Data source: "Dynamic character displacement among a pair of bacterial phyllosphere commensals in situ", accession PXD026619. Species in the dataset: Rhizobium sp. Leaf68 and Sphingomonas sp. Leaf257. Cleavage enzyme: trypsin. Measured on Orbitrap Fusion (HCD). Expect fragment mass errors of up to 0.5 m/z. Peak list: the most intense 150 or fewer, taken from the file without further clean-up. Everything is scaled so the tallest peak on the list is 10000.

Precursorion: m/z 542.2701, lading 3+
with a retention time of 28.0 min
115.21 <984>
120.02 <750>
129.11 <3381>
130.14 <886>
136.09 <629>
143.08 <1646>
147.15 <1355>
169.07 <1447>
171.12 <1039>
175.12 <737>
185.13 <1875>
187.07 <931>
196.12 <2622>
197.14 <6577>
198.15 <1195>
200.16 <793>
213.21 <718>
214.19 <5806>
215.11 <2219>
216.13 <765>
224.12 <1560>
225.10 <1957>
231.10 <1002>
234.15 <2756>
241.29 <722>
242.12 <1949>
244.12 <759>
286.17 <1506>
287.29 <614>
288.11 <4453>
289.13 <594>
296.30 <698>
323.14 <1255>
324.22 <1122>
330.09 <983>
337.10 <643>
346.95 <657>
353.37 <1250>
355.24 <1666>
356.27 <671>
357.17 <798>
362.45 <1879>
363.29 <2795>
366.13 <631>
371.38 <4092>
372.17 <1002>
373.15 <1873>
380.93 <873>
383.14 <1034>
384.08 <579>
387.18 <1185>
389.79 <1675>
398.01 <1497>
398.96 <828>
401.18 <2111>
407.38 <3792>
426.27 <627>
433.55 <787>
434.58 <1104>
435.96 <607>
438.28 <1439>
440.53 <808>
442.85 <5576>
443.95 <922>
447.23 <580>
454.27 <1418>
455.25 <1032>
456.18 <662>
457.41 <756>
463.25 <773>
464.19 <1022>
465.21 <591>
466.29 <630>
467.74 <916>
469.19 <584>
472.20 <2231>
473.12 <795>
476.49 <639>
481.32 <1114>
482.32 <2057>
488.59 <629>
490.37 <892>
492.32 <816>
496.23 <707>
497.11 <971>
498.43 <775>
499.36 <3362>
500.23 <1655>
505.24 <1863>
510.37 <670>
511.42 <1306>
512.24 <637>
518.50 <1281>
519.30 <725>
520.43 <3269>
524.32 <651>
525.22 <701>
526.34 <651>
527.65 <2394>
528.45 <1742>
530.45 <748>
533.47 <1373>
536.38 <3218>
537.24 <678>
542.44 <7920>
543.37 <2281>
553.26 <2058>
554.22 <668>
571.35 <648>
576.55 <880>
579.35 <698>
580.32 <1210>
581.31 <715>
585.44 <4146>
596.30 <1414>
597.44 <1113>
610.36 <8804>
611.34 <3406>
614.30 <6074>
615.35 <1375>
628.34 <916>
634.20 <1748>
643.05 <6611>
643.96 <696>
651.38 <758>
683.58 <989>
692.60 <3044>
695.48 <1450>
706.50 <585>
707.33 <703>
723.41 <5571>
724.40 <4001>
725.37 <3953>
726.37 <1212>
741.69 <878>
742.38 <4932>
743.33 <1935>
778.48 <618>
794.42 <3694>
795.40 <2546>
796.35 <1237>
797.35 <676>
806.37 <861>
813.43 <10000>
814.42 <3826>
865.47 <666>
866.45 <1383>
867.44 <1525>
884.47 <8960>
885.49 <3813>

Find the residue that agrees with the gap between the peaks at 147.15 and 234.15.
gap=87.00; residue=serine (S); residue mass=87.03

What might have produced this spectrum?
QIVDDGLAAQDQHSK, near certain, 99%

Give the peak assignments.
147.15: y(1)+, 234.15: y(2)+, 614.30: y(5)+, 742.38: y(6)+, 813.43: y(7)+, 407.38: y(7)++, 884.47: y(8)+, 585.44: y(11)++, 643.05: y(12)++, 692.60: y(13)++, 242.12: b(2)+, 571.35: b(5)+, 628.34: b(6)+, 129.11: y(1)-H2O+, 481.32: y(4)-H2O+, 482.32: y(4)-NH3+, 596.30: y(5)-H2O+, 438.28: b(4)-H2O+, 553.26: b(5)-H2O+, 610.36: b(6)-H2O+, 865.47: b(9)-H2O+, 214.19: a(2)+, 371.38: b(7)++ or y(3)+, 499.36: y(4)+ or y(9)++, 536.38: p-H2O+++, 554.22: b(5)-H2O+ M+1, 611.34: b(6)-H2O+ M+1, 615.35: y(5)+ M+1, 743.33: y(6)+ M+1, 814.42: y(7)+ M+1, 885.49: y(8)+ M+1

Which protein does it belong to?
Biopolymer transport protein ExbB (HKX05_04180, A0A7Y7QV49, Sphingomonas sanguinis), residues 92 to 106 (other genes whose proteins hold it: 3).

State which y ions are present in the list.
y1, y2, y5, y6, y7, y8, y11, y12 and y13.

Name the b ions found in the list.
b2, b5 and b6.